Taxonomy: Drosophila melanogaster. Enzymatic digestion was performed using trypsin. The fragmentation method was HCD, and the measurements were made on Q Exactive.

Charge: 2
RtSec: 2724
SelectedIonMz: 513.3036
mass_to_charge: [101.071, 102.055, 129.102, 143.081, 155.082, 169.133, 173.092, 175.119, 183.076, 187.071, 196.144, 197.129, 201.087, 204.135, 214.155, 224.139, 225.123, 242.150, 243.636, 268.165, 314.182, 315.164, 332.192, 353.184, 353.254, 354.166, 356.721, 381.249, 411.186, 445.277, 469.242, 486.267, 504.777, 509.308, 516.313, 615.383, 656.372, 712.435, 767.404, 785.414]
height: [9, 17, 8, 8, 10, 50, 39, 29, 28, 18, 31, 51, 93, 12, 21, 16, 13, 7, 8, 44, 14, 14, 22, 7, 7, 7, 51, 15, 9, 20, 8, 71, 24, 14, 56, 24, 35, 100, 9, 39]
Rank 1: EAIPVALQGK (almost certain, 99%)
Mods: none
Theoretical neutral mass: 1024.5917 Da
Precursor mass error: +0.9 ppm
Matched intensity: 67%
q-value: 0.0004
Organism: Drosophila melanogaster
Order not shown by the fragments: E1-A2, G9-K10
Ions assigned: 204.135 y2 +GK, 332.192 y3 +Q, 445.277 y4 +L, 516.313 y5 +A, 615.383 y6 +V, 712.435 y7 +P, 356.721 y7++, 201.087 b2 +EA, 129.102 y1-H2O, 314.182 y3-H2O, 315.164 y3-NH3, 183.076 b2-H2O, 102.055 a1, 173.092 a2, 169.133 int PV-CO, 197.129 int PV, 214.155 int LQ-CO, 242.150 int LQ, 268.165 int PVA, 381.249 int AIPV, 509.308 int PVALQ, 101.071 Q immonium